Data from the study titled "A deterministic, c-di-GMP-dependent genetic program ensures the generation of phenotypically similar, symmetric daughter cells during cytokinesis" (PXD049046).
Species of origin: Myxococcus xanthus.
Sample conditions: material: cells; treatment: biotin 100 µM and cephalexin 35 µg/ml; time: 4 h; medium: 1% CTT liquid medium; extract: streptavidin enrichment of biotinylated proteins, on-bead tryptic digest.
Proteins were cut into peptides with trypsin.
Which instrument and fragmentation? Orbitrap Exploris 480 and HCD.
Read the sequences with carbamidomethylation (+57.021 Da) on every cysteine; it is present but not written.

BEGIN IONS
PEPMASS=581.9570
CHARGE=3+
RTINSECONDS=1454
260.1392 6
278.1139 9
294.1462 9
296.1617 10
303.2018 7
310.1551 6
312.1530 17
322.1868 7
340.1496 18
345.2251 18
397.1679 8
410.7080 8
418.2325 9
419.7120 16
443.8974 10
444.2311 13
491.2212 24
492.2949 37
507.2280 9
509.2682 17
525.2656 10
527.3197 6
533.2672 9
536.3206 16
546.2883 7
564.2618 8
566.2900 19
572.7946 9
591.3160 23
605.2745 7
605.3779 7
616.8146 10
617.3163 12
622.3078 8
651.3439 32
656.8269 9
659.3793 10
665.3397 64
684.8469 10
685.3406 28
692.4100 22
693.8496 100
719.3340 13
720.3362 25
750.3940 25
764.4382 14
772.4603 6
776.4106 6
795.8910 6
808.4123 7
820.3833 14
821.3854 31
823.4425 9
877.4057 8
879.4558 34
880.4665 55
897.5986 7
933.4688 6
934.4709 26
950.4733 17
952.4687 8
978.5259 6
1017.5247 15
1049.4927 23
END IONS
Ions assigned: 345.2251 -> y3+, 492.2949 -> y4+, 605.3779 -> y5+, 692.4100 -> y6+, 823.4425 -> y7+, 880.4665 -> y8+, 1017.5247 -> y9+, 509.2682 -> y9++, 566.2900 -> y10++, 616.8146 -> y11++, 665.3397 -> y12++, 693.8496 -> y13++, 750.3940 -> y14++, 656.8269 -> y12-NH3++, 684.8469 -> y13-H2O++, 685.3406 -> y13-NH3++, 340.1496 -> b3-H2O+, 397.1679 -> b4-H2O+, 507.2280 -> int PTNHG, 617.3163 -> y11++ iso1
Best hit: EDLGPTNHGMSLFVAR [firm]
Modifications: none
Chemical formula: C75H118N22O24S
Precursor error: +4.7 ppm
Order not fixed by the main ion series: E1-D2, V14-R16
Further peaks fit a co-eluting peptide: LDLTWDDGVK [z=2] - 303.2018 -> y3+, 418.2325 -> y4+, 719.3340 -> y6+, 820.3833 -> y7+, 933.4688 -> y8+